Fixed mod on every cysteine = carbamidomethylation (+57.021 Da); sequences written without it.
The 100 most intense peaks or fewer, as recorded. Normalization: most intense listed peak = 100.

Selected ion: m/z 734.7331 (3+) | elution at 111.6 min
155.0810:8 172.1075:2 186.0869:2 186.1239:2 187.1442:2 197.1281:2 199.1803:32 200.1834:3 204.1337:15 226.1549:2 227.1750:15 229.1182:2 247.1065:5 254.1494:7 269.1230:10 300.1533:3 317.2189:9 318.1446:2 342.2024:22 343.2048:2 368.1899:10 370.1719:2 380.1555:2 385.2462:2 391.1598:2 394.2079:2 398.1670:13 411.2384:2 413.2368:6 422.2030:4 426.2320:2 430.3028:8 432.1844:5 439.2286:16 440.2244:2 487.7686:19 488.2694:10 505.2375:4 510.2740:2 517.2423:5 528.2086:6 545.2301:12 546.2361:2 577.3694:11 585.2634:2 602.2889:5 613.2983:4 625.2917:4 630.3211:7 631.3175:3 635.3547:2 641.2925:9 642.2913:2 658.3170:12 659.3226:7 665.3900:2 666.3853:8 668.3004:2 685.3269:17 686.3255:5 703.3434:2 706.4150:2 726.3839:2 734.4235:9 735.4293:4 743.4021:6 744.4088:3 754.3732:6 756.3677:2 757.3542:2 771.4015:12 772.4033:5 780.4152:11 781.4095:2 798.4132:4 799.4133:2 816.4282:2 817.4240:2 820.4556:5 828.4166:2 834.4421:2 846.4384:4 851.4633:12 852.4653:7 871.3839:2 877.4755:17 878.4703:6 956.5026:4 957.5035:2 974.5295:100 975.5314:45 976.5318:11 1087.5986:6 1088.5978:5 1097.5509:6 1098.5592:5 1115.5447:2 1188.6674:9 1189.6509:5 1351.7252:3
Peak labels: 204.1337 y2; 317.2189 y3; 430.3028 y4; 577.3694 y5; 706.4150 y6; 820.4556 y7; 877.4755 y8; 974.5295 y9; 487.7686 y9++; 1188.6674 y11; 1351.7252 y12; 227.1750 b2; 342.2024 b3; 413.2368 b4; 666.3853 b7; 780.4152 b8; 851.4633 b9; 186.1239 y2-H2O; 834.4421 b9-NH3; 1097.5509 b11-H2O; 199.1803 a2; 385.2462 a4; 155.0810 internal PG; 186.0869 internal NA; 229.1182 internal LD; 254.1494 internal PGV; 269.1230 internal PGN; 300.1533 internal LDA; 368.1899 internal PGVN; 391.1598 internal NEF; 398.1670 internal PGNE; 439.2286 internal PGVNA; 602.2889 internal PGVNAY; 658.3170 internal PGNEFL; 200.1834 a2 isotope; 343.2048 b3 isotope; 488.2694 y9++ isotope; 659.3226 internal PGNEFL isotope; 852.4653 b9 isotope; 975.5314 y9 isotope; 976.5318 y9 2nd isotope; 1098.5592 b11-H2O isotope
Shortlist:
1) ILDAPGVNAYTLPGNEFLLGK 99%
Modified residues: none | Calculated monoisotopic mass: 2201.1732 Da | Mass error: +1.9 ppm | Explained intensity: 68% | Cleavages seen: 15 of 20 | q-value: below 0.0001 | Protein's organism: Streptococcus mutans | Measured neutral mass: 2201.177 Da | Order taken from the database: P5-V7, T11-L12, G20-K21

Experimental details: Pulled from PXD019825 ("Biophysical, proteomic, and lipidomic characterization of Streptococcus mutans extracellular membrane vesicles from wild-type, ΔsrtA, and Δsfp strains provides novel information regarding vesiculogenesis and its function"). The material is from Streptococcus mutans serotype C. Sample conditions: material: cytoplasmic membrane; medium: Terleckyj defined medium; genotype: srtA deletion. The proteins underwent trypsin digestion. Measurements were performed with Q Exactive HF as the instrument.